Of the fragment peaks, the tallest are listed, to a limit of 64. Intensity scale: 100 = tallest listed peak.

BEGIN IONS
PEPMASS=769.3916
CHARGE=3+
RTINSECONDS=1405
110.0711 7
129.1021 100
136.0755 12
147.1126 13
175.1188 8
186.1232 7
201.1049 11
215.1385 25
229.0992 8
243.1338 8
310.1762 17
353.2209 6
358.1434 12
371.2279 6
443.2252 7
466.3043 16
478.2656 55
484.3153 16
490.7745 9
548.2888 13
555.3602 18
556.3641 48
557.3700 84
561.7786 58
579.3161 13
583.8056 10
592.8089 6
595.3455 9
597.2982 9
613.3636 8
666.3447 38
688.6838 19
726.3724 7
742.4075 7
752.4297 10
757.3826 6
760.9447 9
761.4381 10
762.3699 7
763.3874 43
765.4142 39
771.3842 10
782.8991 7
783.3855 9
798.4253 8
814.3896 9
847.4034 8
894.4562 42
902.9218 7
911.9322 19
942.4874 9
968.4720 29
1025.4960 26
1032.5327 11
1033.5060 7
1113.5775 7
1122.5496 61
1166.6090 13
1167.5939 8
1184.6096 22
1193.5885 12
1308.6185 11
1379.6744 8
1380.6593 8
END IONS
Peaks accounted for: y1-18 at 129.10, imm. Y at 136.08, y1 at 147.11, int GK at 186.12, int PM-28 at 201.10, a2 at 215.14, int PM at 229.10, b2 at 243.13, y2 at 310.18, b3-18 at 353.22, int PME at 358.14, b3 at 371.23, b4-18 at 466.30, y4 at 478.27, b4 at 484.32, b9-18^2+ at 490.77, b10-18^2+ at 548.29, y10^2+ at 561.78, y5 at 579.32, b11-18^2+ at 583.81, b11^2+ at 592.81, b5-18 at 595.35, y11^2+ at 597.30, b5 at 613.36, y6 at 666.34, y19^3+ at 688.68, y20^3+ at 726.37, b6 at 742.41, b14-18^2+ at 762.37, prec-18^3+ at 763.39, y7 at 765.41, b14^2+ at 771.38, y16^2+ at 847.40, y8 at 894.46, y17-18^2+ at 902.92, y17^2+ at 911.93, y18^2+ at 968.47, y9 at 1025.50, y19^2+ at 1032.53, b10 at 1113.58, y10 at 1122.55, b11-18 at 1166.61, b11-17 at 1167.59, b11 at 1184.61, y11 at 1193.59, y12 at 1308.62
Possible identities: {"ELKLEEGKADAPMEVSTPAYK": "99%"}
Formula: C101H164N24O35S; Calculated mass: 2305.1512 Da; Precursor error: +0.8 ppm; Protein match: HNH Cas9-type domain-containing protein (Amuc_2010, B2UP49); Protein's organism: Akkermansia muciniphila; Order not shown by the fragments: G7-A9, P18-A19

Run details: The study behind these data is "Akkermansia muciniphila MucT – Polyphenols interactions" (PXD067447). The sample material stems from Akkermansia muciniphila ATCC BAA-835. Sample details: strain: MucT (ATCC BAA-835); material: cells; medium: basal medium; treatment: vehicle control; time: 21 h. The sample was digested using trypsin. Spectra were acquired by HCD fragmentation; the instrument was Orbitrap Exploris 480.